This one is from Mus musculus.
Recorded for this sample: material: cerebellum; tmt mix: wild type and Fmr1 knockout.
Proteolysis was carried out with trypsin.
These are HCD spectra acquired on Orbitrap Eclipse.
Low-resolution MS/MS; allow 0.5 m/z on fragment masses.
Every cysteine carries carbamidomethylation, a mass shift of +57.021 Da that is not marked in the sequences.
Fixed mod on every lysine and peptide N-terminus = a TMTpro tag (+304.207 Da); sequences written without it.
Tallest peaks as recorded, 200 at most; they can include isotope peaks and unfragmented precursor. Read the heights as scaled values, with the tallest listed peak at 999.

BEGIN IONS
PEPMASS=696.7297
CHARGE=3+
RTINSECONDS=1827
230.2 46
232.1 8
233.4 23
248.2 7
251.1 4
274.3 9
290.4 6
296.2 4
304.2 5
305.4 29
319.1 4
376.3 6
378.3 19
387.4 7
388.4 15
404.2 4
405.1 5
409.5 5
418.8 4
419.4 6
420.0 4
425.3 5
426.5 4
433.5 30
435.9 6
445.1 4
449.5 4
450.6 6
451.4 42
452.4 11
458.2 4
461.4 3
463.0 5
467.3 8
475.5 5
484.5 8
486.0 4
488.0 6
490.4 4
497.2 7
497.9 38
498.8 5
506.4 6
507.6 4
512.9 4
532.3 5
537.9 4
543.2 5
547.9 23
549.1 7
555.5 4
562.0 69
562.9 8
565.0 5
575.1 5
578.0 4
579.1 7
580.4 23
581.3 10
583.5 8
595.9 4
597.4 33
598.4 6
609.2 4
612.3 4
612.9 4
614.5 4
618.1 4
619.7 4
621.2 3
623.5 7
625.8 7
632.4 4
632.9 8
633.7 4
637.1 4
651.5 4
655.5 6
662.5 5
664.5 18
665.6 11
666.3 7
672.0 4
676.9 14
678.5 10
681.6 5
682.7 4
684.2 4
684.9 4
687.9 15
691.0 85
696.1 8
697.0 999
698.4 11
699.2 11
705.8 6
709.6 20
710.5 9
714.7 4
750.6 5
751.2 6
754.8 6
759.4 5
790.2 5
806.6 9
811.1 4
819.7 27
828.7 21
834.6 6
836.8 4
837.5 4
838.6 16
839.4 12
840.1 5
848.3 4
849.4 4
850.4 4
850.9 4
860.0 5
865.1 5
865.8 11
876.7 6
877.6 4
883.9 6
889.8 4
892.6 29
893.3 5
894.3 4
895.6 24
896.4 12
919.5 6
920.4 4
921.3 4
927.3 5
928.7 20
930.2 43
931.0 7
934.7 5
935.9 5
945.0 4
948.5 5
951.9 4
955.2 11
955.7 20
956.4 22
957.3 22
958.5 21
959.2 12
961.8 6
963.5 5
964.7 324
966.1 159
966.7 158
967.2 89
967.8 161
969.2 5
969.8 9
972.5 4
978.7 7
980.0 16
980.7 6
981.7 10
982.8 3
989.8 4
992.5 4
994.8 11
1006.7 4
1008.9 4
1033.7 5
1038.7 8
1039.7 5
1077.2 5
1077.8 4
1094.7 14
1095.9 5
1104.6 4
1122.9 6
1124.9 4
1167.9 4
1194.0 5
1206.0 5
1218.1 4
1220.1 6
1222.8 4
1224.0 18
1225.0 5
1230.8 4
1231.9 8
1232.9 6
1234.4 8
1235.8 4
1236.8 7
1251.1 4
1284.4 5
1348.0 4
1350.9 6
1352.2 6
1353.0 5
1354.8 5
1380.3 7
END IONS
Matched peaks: y1 = 451.4; y2 = 580.4; y3 = 709.6; y4 = 838.6; y5 = 895.6; y7 = 1094.7; y7²⁺ = 547.9; y9²⁺ = 828.7; b2 = 865.8; b3 = 994.8; b3²⁺ = 497.9; b4²⁺ = 562.0; b5²⁺ = 597.4; y6 or a3 = 966.7; y1 13C = 452.4; y2 13C = 581.3; y3 13C = 710.5; y5 13C = 896.4; y7 13C = 1095.9
Rank 1: QKEQAGEEEK
Estimated probability: 0.99
Runners-up: nothing close
Molecular formula: C71[13C]21H153N17[15N]6O30; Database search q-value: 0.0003; Protein match: Sodium channel protein type 2 subunit alpha (Scn2a, B1AWN6); Protein positions: 510-519; Taxon: Mus musculus; Measured neutral mass: 2087.167 Da